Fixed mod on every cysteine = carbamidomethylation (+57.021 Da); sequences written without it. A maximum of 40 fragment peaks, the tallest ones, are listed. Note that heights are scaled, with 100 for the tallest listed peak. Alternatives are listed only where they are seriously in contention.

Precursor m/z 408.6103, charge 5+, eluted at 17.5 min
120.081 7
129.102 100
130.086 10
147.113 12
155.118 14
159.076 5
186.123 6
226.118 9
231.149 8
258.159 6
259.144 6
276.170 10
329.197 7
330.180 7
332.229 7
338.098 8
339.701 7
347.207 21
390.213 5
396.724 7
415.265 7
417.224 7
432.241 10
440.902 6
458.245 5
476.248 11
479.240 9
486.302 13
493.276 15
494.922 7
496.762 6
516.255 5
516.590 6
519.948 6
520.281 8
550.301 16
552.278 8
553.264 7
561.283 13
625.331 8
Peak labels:
- 120.081: imm(F)
- 129.102: y1-H2O
- 130.086: y1-NH3
- 147.113: y1
- 186.123: int(GK)
- 258.159: b2-H2O
- 259.144: b2-NH3
- 276.170: b2
- 329.197: b3-H2O
- 330.180: b3-NH3
- 332.229: y3
- 339.701: y6++
- 347.207: b3
- 396.724: y7++
- 415.265: y4-CH4SO
- 417.224: y11+++
- 432.241: y8++
- 440.902: y12+++
- 476.248: b4
- 479.240: y13+++
- 486.302: y5-CH4SO
- 496.762: y9++
- 550.301: y5
- 552.278: y10-H2O++
- 561.283: y10++
- 625.331: y11++
Best match: KFAEQDAKEEANKAM[Oxidation]GKK (confidence 99%)
PTMs: oxidation on M15 | Calculated mass: 2038.0153 Da | Error: -0.1 ppm | Cleavages seen: 14 of 17 | Observed mass: 2038.015 Da | Stretches of unproven order: K1-F2, A14-M15, G16-K17

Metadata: The specimen is from Homo sapiens. Recorded for this sample: clinical group: histologically normal; time: fetal; material: testis; extract: basic reversed-phase peptide fractionation; method: basic reversed-phase fractionation, LTQ Orbitrap Elite; fraction: 11. Peptides were generated by digestion with trypsin. Fragmentation was carried out by HCD.